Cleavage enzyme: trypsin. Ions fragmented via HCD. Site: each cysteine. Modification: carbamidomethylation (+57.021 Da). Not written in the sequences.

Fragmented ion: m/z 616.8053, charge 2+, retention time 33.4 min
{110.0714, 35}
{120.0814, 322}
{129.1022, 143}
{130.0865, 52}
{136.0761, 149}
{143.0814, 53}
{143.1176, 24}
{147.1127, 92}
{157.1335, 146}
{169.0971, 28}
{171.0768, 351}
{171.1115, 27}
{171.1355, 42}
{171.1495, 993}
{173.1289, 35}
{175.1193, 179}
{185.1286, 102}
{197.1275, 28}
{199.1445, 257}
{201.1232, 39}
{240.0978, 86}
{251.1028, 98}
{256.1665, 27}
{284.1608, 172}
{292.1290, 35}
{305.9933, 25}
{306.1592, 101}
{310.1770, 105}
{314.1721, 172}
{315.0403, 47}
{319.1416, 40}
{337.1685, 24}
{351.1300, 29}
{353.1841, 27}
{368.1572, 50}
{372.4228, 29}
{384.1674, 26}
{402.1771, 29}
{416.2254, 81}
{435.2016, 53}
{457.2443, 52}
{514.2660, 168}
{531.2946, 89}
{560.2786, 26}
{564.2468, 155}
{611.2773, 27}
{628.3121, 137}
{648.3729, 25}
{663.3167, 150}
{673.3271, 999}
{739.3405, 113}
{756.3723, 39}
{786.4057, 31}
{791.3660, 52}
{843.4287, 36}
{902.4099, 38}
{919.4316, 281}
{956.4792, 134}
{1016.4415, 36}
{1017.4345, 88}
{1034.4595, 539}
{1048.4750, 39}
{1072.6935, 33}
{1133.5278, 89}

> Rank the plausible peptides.
VVDYQNGFYK
Conf.: fairly high

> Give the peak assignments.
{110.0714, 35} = unassigned
{120.0814, 322} = F immonium
{129.1022, 143} = y1-H2O+
{130.0865, 52} = y1-NH3+
{136.0761, 149} = Y immonium
{143.0814, 53} = unassigned
{143.1176, 24} = unassigned
{147.1127, 92} = y1+
{157.1335, 146} = unassigned
{169.0971, 28} = unassigned
{171.0768, 351} = unassigned
{171.1115, 27} = unassigned
{171.1355, 42} = unassigned
{171.1495, 993} = a2+
{173.1289, 35} = unassigned
{175.1193, 179} = unassigned
{185.1286, 102} = unassigned
{197.1275, 28} = unassigned
{199.1445, 257} = b2+
{201.1232, 39} = unassigned
{240.0978, 86} = unassigned
{251.1028, 98} = unassigned
{256.1665, 27} = unassigned
{284.1608, 172} = unassigned
{292.1290, 35} = internal YQ
{305.9933, 25} = unassigned
{306.1592, 101} = unassigned
{310.1770, 105} = y2+
{314.1721, 172} = b3+
{315.0403, 47} = unassigned
{319.1416, 40} = internal NGF
{337.1685, 24} = unassigned
{351.1300, 29} = unassigned
{353.1841, 27} = unassigned
{368.1572, 50} = unassigned
{372.4228, 29} = unassigned
{384.1674, 26} = unassigned
{402.1771, 29} = unassigned
{416.2254, 81} = unassigned
{435.2016, 53} = unassigned
{457.2443, 52} = y3+
{514.2660, 168} = y4+
{531.2946, 89} = unassigned
{560.2786, 26} = unassigned
{564.2468, 155} = unassigned
{611.2773, 27} = y5-NH3+
{628.3121, 137} = y5+
{648.3729, 25} = unassigned
{663.3167, 150} = unassigned
{673.3271, 999} = unassigned
{739.3405, 113} = y6-NH3+
{756.3723, 39} = y6+
{786.4057, 31} = unassigned
{791.3660, 52} = unassigned
{843.4287, 36} = unassigned
{902.4099, 38} = y7-NH3+
{919.4316, 281} = y7+
{956.4792, 134} = unassigned
{1016.4415, 36} = y8-H2O+
{1017.4345, 88} = y8-NH3+
{1034.4595, 539} = y8+
{1048.4750, 39} = unassigned
{1072.6935, 33} = unassigned
{1133.5278, 89} = y9+

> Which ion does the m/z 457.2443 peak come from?
What appears at m/z 457.2443 is y3+, namely the last 3 residues (FYK), charge 1+.